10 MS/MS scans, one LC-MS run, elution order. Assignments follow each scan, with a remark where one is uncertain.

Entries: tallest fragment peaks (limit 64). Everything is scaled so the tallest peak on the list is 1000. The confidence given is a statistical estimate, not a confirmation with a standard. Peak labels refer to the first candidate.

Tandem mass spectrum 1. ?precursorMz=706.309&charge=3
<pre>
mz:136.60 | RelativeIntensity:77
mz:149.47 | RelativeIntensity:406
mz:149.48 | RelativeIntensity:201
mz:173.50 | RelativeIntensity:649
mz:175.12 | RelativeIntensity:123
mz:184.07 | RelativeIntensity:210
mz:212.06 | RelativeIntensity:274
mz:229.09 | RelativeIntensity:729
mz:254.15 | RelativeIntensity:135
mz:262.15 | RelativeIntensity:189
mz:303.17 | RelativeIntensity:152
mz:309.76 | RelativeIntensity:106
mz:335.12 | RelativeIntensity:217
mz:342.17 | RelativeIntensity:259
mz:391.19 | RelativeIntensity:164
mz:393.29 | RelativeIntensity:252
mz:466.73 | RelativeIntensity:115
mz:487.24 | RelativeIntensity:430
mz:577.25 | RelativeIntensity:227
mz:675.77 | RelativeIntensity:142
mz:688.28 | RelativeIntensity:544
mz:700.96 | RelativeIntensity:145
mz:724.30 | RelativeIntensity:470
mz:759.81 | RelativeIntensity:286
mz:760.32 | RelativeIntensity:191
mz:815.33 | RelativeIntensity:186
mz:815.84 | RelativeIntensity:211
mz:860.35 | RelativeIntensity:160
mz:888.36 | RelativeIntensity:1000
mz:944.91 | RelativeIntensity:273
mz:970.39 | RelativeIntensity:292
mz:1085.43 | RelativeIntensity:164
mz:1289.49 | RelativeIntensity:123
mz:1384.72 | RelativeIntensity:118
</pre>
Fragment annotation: {"y4+": 487.24, "y8+": 970.39, "y9+": 1085.43, "y11++": 675.77, "y12++": 724.30, "y13++": 759.81, "y16++": 888.36, "y17++": 944.91, "b2+": 229.09, "b3+": 342.17, "b15++": 815.84, "y14-H2O++": 815.33, "b2-NH3+": 212.06}
Sequences that fit:
1. NNLGAEAPHQN[Deamidated]GEC[Carbamidomethyl]HPNEK | 0.90
Modified residues: deamidation on N11 and carbamidomethylation on C14
Theoretical neutral mass: 2115.9028 Da
Intensity explained: 51%
Backbone bonds with an ion: 8 of 18
Residues the ladder does not order: G4-E6, H9-Q10, G12-H15, P16-K19

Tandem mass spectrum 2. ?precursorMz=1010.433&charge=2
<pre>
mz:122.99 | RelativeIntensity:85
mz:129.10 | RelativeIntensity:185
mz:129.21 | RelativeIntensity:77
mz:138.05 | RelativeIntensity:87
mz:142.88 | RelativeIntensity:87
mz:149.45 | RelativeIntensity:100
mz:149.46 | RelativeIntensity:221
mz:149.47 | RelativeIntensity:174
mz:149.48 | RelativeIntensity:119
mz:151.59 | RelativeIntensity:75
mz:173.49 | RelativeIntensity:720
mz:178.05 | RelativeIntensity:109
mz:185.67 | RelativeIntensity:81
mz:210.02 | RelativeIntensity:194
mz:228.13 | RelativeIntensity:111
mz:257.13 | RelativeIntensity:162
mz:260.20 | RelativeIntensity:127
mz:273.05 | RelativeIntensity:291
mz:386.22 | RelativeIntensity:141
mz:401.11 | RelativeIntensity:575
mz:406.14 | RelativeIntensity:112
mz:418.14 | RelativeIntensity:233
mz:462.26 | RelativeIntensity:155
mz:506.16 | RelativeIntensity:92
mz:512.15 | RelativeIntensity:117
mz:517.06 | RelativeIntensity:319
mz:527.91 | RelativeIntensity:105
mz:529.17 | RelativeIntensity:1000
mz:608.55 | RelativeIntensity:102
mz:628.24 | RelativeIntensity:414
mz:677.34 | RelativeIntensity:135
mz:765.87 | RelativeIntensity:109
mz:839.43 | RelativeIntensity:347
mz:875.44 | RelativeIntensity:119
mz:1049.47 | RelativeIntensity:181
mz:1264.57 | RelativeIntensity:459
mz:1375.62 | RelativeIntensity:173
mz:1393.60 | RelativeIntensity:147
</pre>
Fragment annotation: {"y2+": 260.20, "y4+": 462.26, "y6+": 677.34, "y9+": 1049.47, "y11+": 1264.57, "b2+": 273.05, "b3+": 401.11, "b4+": 529.17, "b5+": 628.24, "y1-H2O+": 129.10, "y12-NH3+": 1375.62, "b4-NH3+": 512.15, "internal QV": 228.13, "internal QQ": 257.13}
Sequences that fit:
1. C[Pyro-carbamidomethyl]EQQVQSQDQENTSDLK | 0.75

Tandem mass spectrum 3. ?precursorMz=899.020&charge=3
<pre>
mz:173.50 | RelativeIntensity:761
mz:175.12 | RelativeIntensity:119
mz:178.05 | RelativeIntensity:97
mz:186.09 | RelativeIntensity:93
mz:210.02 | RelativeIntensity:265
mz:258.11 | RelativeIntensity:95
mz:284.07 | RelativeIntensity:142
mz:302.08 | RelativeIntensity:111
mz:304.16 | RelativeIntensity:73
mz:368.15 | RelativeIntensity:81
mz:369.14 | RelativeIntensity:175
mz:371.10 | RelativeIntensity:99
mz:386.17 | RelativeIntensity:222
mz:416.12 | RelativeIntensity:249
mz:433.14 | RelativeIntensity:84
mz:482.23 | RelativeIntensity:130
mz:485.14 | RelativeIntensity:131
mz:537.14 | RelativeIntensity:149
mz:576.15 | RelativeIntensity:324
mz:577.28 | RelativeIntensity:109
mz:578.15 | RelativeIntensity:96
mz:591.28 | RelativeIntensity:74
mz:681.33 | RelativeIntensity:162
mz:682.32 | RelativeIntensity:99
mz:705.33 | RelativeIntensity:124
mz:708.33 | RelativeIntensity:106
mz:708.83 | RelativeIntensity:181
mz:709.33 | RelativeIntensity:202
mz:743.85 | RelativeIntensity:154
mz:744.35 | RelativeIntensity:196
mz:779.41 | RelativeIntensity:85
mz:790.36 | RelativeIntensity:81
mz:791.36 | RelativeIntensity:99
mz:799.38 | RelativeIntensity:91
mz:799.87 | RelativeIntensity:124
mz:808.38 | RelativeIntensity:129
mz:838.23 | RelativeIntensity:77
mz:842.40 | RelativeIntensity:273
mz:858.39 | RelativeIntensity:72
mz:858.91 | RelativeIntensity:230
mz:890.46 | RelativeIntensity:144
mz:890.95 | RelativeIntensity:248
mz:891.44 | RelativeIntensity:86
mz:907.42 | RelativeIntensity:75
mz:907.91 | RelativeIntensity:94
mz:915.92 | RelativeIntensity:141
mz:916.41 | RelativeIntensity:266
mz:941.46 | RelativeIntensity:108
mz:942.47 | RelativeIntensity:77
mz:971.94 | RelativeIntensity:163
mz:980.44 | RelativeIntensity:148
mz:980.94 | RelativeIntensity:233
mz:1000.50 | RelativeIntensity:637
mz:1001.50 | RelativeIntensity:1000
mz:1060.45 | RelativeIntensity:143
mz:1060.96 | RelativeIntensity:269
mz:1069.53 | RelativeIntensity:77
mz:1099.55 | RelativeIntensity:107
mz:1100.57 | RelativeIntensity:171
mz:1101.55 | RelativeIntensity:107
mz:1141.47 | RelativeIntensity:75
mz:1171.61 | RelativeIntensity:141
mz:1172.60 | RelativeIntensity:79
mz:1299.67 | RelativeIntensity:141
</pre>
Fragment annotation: {"y1+": 175.12, "y2+": 304.16, "y4+": 577.28, "y5+": 705.33, "y6+": 842.40, "y7+": 941.46, "y8+": 1069.53, "y11++": 708.33, "y12++": 743.85, "y14++": 858.39, "y15++": 915.92, "y16++": 980.44, "y17++": 1060.45, "b3+": 302.08, "b4+": 416.12, "b5+": 576.15, "y13-NH3++": 799.38, "y15-NH3++": 907.42, "y16-NH3++": 971.94, "b3-H2O+": 284.07, "y11++ M+1": 708.83, "y11++ M+2": 709.33, "y12++ M+1": 744.35, "y16++ M+1": 980.94, "y17++ M+1": 1060.96}
Sequences that fit:
1. C[Pyro-carbamidomethyl]SANC[Carbamidomethyl]C[Carbamidomethyl]EDTQASMQQVHQC[Carbamidomethyl]IER | 0.70

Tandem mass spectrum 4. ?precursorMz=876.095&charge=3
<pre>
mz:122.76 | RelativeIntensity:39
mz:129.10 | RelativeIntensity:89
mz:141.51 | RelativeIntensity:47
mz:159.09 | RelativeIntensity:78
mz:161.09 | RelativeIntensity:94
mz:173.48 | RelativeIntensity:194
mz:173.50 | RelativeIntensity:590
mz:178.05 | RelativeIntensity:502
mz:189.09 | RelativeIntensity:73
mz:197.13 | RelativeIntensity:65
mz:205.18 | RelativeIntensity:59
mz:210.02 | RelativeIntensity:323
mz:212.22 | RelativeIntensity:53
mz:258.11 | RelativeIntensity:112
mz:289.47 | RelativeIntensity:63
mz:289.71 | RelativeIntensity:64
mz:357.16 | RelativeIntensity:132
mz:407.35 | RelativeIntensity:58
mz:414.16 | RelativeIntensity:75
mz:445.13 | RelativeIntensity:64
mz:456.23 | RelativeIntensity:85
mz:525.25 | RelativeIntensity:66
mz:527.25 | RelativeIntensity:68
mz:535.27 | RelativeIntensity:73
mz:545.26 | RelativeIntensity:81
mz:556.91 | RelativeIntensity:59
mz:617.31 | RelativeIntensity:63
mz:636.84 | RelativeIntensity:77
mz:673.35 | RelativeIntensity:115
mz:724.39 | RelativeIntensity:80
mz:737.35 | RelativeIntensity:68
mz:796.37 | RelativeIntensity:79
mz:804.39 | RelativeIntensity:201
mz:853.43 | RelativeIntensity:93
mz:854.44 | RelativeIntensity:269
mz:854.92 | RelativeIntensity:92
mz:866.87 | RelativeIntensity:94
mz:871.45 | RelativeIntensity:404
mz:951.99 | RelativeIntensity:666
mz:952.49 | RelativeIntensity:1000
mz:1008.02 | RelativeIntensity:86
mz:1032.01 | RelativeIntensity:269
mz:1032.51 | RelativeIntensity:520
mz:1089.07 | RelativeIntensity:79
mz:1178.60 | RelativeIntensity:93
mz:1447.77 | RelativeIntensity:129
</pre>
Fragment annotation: {"y6+": 673.35, "y8+": 871.45, "y11+": 1178.60, "y14+": 1447.77, "y14++": 724.39, "y15++": 804.39, "y18++": 951.99, "y19++": 1032.01, "b2+": 189.09, "y1-H2O+": 129.10, "y8-H2O+": 853.43, "y8-NH3+": 854.44, "b3-H2O+": 258.11, "b6-H2O+": 545.26, "a2+": 161.09, "internal C[Carbamidomethyl]PV": 357.16, "internal C[Carbamidomethyl]PVV": 456.23, "internal PDKEG": 527.25, "y18++ M+1": 952.49, "y19++ M+1": 1032.51}
Sequences that fit:
1. STSSSLC[Carbamidomethyl]PVVC[Carbamidomethyl]PTAGHIPTPDKEGK as its M+1 isotope | 0.90
Modified residues: carbamidomethylation on C7 and carbamidomethylation on C11
Theoretical neutral mass: 2624.2574 Da
Intensity explained: 60%
Backbone bonds with an ion: 8 of 24
Residues the ladder does not order: S1-T2, S3-L6, P8-V10, P12-A14, G15-I17, P18-T19, P20-K25

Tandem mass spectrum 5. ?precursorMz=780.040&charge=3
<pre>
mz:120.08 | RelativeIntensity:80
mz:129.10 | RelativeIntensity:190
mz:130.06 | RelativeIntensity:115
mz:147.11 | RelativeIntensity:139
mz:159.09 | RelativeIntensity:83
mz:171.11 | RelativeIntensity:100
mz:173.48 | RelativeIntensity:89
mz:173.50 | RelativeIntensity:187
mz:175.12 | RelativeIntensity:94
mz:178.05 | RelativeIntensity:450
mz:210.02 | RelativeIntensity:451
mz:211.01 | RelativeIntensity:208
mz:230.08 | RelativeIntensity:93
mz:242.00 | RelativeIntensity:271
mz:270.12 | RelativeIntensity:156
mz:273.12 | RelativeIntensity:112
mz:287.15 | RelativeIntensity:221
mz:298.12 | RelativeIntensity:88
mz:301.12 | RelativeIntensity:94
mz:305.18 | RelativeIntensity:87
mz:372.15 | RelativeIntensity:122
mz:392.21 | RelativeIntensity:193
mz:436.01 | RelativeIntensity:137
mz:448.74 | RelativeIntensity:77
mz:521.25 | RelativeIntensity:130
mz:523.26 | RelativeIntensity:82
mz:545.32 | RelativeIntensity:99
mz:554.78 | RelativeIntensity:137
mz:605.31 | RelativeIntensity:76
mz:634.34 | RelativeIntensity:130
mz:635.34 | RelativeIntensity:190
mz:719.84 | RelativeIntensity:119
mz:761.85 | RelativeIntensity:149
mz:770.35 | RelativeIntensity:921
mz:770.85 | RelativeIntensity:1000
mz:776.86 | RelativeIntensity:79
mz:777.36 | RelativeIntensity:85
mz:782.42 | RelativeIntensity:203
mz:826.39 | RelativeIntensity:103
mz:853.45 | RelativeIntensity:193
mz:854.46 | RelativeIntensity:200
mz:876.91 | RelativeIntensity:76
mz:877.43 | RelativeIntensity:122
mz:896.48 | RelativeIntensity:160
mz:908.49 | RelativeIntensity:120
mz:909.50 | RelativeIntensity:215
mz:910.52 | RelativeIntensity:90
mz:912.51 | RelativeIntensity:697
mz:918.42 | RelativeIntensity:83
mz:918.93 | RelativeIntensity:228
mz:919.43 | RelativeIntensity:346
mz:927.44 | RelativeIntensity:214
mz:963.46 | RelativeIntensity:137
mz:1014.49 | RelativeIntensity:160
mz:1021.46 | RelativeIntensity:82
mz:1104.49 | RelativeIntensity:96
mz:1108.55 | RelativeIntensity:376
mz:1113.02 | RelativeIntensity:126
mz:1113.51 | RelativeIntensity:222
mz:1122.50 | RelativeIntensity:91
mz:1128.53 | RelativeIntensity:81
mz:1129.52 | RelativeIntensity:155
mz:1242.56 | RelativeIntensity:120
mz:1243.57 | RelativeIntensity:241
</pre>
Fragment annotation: {"y1+": 175.12, "y5+": 545.32, "y8+": 896.48, "y8++": 448.74, "y10+": 1108.55, "y10++": 554.78, "y11++": 605.31, "y13++": 719.84, "y14++": 776.86, "y15++": 826.39, "y16++": 876.91, "y17++": 927.44, "y22++": 1113.02, "b2+": 171.11, "b11+": 1014.49, "b12+": 1129.52, "y17-H2O++": 918.42, "y17-NH3++": 918.93, "y22-NH3++": 1104.49, "internal GGD": 230.08, "internal GGDA": 301.12, "imm(F)": 120.08, "y14++ M+1": 777.36, "y17-NH3++ M+1": 919.43}
Sequences that fit:
1. IGGDAATTVNNN[Deamidated]TPDFGFGGQKR | 0.55
2. IGGDAATTVNN[Deamidated]NTPDFGFGGQKR | 0.40
Same sequence; the site is what is uncertain.

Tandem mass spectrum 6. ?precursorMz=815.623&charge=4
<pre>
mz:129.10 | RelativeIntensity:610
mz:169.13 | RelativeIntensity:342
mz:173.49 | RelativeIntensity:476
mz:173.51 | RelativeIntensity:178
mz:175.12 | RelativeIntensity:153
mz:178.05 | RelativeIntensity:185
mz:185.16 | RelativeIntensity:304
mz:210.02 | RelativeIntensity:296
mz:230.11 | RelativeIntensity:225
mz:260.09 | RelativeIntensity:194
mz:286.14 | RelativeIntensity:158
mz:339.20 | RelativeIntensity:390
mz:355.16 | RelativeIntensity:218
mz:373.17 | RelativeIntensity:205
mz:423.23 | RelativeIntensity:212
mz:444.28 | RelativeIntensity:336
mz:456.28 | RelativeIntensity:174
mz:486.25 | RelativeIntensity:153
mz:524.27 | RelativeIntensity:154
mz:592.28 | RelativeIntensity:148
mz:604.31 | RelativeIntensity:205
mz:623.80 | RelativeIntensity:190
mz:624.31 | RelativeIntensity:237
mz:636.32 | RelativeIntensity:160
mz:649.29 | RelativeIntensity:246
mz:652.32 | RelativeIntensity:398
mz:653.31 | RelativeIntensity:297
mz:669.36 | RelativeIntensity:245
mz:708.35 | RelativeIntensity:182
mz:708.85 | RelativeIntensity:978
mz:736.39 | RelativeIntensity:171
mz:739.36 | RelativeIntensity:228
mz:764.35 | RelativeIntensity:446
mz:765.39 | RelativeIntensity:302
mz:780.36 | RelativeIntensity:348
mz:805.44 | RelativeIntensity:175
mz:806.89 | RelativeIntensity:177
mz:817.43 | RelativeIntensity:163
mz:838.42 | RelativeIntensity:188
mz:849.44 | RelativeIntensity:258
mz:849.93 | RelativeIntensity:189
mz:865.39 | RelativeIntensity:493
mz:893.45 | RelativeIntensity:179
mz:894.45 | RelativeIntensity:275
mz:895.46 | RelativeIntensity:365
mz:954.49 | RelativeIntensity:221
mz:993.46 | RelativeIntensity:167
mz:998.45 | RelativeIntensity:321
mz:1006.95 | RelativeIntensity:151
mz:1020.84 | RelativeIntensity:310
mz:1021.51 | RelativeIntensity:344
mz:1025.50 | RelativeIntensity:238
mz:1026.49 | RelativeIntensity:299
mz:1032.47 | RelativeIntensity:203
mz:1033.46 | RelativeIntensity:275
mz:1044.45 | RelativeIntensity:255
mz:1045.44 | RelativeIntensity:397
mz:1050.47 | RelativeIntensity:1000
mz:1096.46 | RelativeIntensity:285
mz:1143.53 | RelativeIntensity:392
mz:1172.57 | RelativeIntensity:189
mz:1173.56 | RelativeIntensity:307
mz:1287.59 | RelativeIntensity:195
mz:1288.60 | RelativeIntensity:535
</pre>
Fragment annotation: {"y4+": 444.28, "y5+": 604.31, "y6+": 764.35, "y7+": 865.39, "y8+": 993.46, "y9+": 1050.47, "y11++": 623.80, "y19++": 1096.46, "b2+": 230.11, "b6+": 669.36, "b9+": 954.49, "b18++": 1006.95, "y1-H2O+": 129.10, "y9-H2O+": 1032.47, "y9-NH3+": 1033.46, "b5-NH3+": 524.27, "internal IGD": 286.14, "internal PLQ": 339.20}
Sequences that fit:
1. QTTPLQIGDIGC[Carbamidomethyl]DQHTSC[Carbamidomethyl]PVGQTC[Carbamidomethyl]C[Carbamidomethyl]PSLK as its M+1 isotope | 0.90
Modified residues: carbamidomethylation on C12, carbamidomethylation on C18, carbamidomethylation on C24 and carbamidomethylation on C25
Theoretical neutral mass: 3257.4574 Da
Intensity explained: 31%
Backbone bonds with an ion: 11 of 28
Residues the ladder does not order: Q1-T2, T3-Q6, I7-D9, G11-C18, P19-V20, P26-K29

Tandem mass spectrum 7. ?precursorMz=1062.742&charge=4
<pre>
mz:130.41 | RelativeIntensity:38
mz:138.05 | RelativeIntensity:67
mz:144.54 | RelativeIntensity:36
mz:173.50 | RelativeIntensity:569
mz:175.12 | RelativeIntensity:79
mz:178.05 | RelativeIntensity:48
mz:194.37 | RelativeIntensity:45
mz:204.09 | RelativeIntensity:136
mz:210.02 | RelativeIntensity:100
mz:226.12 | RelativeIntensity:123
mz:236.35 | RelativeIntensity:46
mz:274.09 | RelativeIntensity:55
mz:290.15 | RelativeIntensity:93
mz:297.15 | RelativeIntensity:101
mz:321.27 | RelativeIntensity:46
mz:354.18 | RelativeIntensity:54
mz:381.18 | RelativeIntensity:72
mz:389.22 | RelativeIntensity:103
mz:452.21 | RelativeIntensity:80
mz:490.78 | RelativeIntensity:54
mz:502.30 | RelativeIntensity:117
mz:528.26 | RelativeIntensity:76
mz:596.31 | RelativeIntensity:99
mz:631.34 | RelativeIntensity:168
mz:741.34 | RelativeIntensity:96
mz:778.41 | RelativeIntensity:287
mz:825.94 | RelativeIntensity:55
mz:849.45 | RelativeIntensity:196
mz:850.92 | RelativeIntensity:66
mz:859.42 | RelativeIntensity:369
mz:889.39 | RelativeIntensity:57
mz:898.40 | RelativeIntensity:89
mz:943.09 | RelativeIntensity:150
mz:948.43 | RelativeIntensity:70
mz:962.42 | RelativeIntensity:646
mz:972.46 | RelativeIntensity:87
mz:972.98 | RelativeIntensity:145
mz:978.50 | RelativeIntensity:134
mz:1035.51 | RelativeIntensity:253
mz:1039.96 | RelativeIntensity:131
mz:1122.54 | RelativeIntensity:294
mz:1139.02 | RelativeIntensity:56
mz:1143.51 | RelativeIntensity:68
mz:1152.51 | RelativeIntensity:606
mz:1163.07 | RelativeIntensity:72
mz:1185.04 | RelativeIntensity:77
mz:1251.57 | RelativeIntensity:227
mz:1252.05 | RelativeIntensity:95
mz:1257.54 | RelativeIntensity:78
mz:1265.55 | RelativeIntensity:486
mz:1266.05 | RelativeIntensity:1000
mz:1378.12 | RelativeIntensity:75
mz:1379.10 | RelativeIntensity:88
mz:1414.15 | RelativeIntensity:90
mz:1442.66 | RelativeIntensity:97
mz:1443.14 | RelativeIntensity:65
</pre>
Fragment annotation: {"y1+": 175.12, "y2+": 290.15, "y3+": 389.22, "y4+": 502.30, "y5+": 631.34, "y6+": 778.41, "y7+": 849.45, "y8+": 978.50, "y9+": 1035.51, "y10+": 1122.54, "y11+": 1251.57, "y16++": 859.42, "y18++": 972.46, "b5+": 528.26, "b13++": 741.34, "b17++": 962.42, "b21++": 1152.51, "b23++": 1265.55, "b25++": 1378.12, "y16-NH3++": 850.92, "b16-NH3++": 889.39, "b21-H2O++": 1143.51, "internal PQ": 226.12, "internal PQAG": 354.18, "internal EPGP": 381.18, "internal PEPQ": 452.21, "internal PQAGLE": 596.31, "b23++ M+1": 1266.05}
Sequences that fit:
1. RAGQDSEPEPEREPESEPGPEPEPQAGLESGEAFEIVDR as its M+1 isotope | 0.90
Modified residues: none
Theoretical neutral mass: 4245.9210 Da
Intensity explained: 69%
Backbone bonds with an ion: 17 of 38
Residues the ladder does not order: R1-D5, S6-E13, P14-E17, P18-E21, P22-E23, P24-Q25, A26-L28

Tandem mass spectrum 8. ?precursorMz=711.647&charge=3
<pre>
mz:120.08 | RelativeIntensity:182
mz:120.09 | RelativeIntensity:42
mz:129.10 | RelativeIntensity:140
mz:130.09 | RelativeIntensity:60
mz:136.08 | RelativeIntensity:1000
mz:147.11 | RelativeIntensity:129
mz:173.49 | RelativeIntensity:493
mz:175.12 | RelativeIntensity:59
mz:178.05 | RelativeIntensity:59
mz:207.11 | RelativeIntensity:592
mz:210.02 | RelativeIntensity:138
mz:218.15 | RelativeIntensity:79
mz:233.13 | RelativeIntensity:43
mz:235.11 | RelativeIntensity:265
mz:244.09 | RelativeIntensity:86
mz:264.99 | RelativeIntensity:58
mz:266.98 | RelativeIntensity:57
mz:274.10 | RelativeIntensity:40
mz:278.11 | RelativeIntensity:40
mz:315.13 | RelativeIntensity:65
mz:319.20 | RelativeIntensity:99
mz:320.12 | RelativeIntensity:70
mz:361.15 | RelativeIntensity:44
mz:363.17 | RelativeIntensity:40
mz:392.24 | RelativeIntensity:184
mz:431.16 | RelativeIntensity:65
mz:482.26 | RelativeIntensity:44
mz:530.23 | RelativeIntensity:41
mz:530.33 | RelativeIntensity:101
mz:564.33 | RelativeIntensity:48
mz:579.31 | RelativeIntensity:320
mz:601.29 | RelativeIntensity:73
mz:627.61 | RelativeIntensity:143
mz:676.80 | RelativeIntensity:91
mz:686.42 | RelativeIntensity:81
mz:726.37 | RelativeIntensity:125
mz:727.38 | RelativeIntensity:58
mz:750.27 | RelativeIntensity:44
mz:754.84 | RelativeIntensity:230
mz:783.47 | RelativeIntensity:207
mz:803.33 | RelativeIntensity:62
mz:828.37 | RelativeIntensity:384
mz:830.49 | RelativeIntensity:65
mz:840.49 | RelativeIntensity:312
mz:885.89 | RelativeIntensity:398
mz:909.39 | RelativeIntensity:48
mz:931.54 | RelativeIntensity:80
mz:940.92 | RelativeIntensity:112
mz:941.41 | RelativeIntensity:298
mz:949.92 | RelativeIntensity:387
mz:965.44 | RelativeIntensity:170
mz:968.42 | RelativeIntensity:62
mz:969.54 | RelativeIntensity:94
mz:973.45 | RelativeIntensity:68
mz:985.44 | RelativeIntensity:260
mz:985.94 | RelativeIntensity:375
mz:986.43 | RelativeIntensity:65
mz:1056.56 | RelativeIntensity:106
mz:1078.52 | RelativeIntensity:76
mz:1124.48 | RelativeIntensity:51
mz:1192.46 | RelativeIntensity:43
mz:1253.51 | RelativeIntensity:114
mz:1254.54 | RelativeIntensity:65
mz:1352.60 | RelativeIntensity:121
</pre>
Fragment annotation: {"y1+": 147.11, "y2+": 218.15, "y3+": 319.20, "y4+": 482.26, "y5+": 579.31, "y8+": 973.45, "y9+": 1124.48, "y10+": 1253.51, "y11+": 1352.60, "y11++": 676.80, "y13++": 754.84, "y14++": 828.37, "y15++": 885.89, "y16++": 949.92, "y17++": 985.44, "b2+": 235.11, "b3+": 363.17, "y1-H2O+": 129.10, "y1-NH3+": 130.09, "y16-H2O++": 940.92, "y16-NH3++": 941.41, "a2+": 207.11, "internal QD": 244.09, "internal AQD": 315.13, "internal DFG": 320.12, "imm(F)": 120.08, "imm(Y)": 136.08, "y17++ M+1": 985.94}
Sequences that fit:
1. YAQDFGVVEESC[Carbamidomethyl]FPYTAK with a sodium ion in place of a proton (+21.982 Da) (unlocalised) | 0.90

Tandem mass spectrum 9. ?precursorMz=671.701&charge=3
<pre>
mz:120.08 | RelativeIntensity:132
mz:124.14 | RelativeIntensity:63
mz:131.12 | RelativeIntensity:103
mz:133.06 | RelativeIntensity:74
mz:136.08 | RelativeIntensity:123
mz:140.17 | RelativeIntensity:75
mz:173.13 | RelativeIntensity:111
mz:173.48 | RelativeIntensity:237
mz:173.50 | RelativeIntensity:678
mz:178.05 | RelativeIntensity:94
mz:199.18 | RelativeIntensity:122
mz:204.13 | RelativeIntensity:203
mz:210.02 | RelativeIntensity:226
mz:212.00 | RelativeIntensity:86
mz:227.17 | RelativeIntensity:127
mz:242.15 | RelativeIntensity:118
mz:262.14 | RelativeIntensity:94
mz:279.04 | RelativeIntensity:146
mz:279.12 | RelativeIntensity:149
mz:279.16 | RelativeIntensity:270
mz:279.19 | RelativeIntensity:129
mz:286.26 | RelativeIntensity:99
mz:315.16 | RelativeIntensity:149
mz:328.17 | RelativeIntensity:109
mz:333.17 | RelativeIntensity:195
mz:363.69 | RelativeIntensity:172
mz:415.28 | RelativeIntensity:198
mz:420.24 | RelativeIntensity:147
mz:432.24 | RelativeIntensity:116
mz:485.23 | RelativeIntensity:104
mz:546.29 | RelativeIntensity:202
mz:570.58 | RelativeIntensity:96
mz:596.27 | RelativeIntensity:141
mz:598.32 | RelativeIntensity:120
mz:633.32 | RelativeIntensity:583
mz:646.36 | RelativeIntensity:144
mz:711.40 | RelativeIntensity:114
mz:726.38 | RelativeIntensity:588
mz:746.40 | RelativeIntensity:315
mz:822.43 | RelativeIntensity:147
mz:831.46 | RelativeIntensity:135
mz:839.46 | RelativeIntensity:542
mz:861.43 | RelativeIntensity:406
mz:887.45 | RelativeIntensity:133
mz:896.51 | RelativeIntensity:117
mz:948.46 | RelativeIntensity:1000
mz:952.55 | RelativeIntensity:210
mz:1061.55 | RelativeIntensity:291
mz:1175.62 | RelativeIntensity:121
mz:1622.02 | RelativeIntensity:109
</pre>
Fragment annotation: {"y2+": 204.13, "y3+": 333.17, "y4+": 432.24, "y5+": 546.29, "y6+": 633.32, "y7+": 746.40, "y8+": 861.43, "y9+": 948.46, "y10+": 1061.55, "b2+": 242.15, "b7+": 726.38, "b8+": 839.46, "b9+": 952.55, "y3-H2O+": 315.16, "b8-NH3+": 822.43, "internal LL-CO": 199.18, "internal LL": 227.17}
Sequences that fit:
1. LQN[Deamidated]GLQALLISDLSNVEGK | 0.95
Modified residues: deamidation on N3
Theoretical neutral mass: 2012.0790 Da
Intensity explained: 52%
Backbone bonds with an ion: 12 of 18
Residues the ladder does not order: L1-Q2, N3-A7, G18-K19

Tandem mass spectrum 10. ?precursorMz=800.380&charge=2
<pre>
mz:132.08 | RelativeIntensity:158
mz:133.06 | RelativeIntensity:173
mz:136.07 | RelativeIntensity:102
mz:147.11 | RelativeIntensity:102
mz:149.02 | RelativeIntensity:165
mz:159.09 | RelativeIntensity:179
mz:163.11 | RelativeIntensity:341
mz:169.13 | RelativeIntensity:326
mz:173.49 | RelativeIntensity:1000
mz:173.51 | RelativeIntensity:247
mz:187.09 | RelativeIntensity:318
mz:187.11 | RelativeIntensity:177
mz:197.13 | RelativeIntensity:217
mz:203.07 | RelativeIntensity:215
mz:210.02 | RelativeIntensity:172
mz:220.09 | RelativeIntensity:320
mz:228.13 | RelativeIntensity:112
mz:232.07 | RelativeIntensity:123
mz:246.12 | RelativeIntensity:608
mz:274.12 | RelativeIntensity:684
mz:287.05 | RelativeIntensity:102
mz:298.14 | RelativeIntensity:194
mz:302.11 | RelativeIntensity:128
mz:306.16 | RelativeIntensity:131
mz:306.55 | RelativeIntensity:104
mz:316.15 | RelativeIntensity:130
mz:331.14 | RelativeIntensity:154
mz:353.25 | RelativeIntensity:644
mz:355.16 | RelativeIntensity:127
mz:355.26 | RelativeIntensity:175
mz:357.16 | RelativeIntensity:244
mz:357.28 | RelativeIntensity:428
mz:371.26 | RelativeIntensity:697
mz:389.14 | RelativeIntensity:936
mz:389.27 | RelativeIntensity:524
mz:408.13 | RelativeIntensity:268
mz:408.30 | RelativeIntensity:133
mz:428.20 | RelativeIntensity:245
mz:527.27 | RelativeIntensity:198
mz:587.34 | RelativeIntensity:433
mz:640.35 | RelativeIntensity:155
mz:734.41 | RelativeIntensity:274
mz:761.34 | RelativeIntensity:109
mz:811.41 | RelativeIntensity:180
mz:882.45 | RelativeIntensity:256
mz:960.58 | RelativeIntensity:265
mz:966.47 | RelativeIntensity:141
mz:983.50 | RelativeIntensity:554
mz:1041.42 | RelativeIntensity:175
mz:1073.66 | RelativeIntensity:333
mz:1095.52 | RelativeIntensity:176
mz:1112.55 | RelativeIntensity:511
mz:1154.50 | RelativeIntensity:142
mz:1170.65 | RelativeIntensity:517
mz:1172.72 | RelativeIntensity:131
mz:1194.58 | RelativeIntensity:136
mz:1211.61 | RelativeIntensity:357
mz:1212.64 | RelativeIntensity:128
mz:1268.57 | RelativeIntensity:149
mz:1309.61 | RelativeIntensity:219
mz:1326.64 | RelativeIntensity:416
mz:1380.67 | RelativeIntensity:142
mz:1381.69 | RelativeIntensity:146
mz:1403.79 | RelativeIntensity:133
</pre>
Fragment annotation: {"y1+": 133.06, "y2+": 220.09, "y7+": 811.41, "y8+": 882.45, "y9+": 983.50, "y10+": 1112.55, "y11+": 1211.61, "y12+": 1326.64, "b2+": 274.12, "b3+": 389.14, "b9+": 1041.42, "b10+": 1154.50, "b12+": 1380.67, "y2-NH3+": 203.07, "y3-NH3+": 316.15, "y9-NH3+": 966.47, "y10-NH3+": 1095.52, "y11-NH3+": 1194.58, "y12-NH3+": 1309.61, "a2+": 246.12, "imm(W)": 159.09}
Sequences that fit:
1. SWDVETATELLLSN plus a sodium ion in place of a proton (+21.982 Da), site not determined | 0.90

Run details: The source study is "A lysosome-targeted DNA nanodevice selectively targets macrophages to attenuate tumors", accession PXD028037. The sample was prepared from Mus musculus. The proteins had been digested by trypsin. Instrument: Orbitrap Fusion Lumos, HCD.